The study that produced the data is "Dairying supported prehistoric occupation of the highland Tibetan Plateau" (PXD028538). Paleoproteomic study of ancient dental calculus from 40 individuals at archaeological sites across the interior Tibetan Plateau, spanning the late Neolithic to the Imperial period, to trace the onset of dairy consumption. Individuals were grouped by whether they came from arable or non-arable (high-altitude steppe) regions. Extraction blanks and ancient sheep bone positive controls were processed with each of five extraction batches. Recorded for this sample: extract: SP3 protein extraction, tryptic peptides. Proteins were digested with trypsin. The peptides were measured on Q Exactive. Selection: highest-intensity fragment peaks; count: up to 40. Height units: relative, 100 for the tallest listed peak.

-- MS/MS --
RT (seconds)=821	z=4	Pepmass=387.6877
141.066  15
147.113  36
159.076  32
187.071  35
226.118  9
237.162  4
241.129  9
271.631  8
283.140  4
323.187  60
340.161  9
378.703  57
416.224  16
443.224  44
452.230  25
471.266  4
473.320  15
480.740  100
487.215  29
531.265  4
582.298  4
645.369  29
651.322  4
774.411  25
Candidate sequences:
1) GDKGETGEQ[Deamidated]GDRGIK, 0.99
Precursor mass error: -0.4 ppm; Matched intensity: 91%; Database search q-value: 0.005
Peak labels:
141.066	int. TG-18
147.113	y1
159.076	int. TG
187.071	int. GE
237.162	y4^2+
283.140	b3-18
323.187	y6^2+
340.161	b4-18
378.703	y7-18^2+
443.224	y8-18^2+
452.230	y8^2+
473.320	y4
480.740	y9^2+
487.215	b5
531.265	y10^2+
645.369	y6
774.411	y7